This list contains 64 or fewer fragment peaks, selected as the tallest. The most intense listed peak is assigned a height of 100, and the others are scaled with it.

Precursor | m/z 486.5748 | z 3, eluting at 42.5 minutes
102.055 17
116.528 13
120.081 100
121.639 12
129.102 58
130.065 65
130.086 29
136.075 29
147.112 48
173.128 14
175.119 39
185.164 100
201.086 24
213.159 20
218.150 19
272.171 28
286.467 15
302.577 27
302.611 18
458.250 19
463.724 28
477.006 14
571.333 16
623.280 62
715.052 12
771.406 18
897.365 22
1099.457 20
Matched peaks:
* 147.11 = y1 +K
* 218.15 = y2 +A
* 463.72 = y7^2+
* 623.28 = y10^2+ +FGD
* 213.16 = b2 +LV
* 129.10 = y1-H2O
* 130.09 = y1-NH3
* 185.16 = a2
* 102.06 = imm(E)
* 120.08 = imm(F)
* 136.08 = imm(Y)
Putative IDs:
* LVFGDYREEMAK (confidence 0.90)
Molecular formula: C65H100N16O20S | Mass error: +0.4 ppm | Explained intensity: 58% | Backbone bonds with an ion: 4 of 11 | From protein: Dipeptidyl peptidase 3 (ASPBRDRAFT_44409, A0A1L9UIK4) | Residues: 248-259 | Protein's organism: Aspergillus brasiliensis

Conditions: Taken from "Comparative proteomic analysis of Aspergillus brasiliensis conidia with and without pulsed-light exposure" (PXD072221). The biological material was derived from Aspergillus brasiliensis CBS 101740. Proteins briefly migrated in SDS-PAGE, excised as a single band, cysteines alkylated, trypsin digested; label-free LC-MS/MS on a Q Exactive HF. Enzyme: trypsin. Measurements were performed with Q Exactive HF as the instrument.